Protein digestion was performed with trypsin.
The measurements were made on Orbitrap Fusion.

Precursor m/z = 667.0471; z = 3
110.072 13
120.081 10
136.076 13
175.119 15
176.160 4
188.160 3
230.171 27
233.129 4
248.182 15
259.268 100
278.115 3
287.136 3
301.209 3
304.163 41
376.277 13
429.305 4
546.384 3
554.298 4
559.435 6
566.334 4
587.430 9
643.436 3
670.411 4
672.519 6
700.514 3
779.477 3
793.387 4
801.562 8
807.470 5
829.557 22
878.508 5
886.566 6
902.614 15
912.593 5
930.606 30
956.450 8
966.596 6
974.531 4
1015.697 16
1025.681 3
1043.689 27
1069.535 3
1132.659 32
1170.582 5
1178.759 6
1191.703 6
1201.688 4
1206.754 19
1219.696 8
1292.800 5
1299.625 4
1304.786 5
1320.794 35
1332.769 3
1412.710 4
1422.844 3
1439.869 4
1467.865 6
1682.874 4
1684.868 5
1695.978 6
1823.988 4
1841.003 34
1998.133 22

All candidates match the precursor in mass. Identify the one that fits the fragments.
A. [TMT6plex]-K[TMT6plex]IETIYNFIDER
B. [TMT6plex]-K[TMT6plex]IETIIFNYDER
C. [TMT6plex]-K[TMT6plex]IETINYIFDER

A
For the b and y ions, the match counts are 17 for A, 13 for B and 14 for C.

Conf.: firm
What each peak is:
- 175.119: y1
- 304.163: y2
- 793.387: y6
- 956.450: y7
- 1069.535: y8
- 1170.582: y9
- 1299.625: y10
- 1412.710: y11
- 587.430: b1
- 700.514: b2
- 829.557: b3
- 930.606: b4
- 1043.689: b5
- 1206.754: b6
- 1320.794: b7
- 1467.865: b8
- 1695.978: b10
- 287.136: y2-NH3
- 912.593: b4-H2O
- 1025.681: b5-H2O
- 559.435: a1
- 672.519: a2
- 801.562: a3
- 902.614: a4
- 1015.697: a5
- 1178.759: a6
- 1292.800: a7
- 1439.869: a8
- 278.115: internal YN
- 120.081: immonium F
- 136.076: immonium Y
- 230.171: tag ion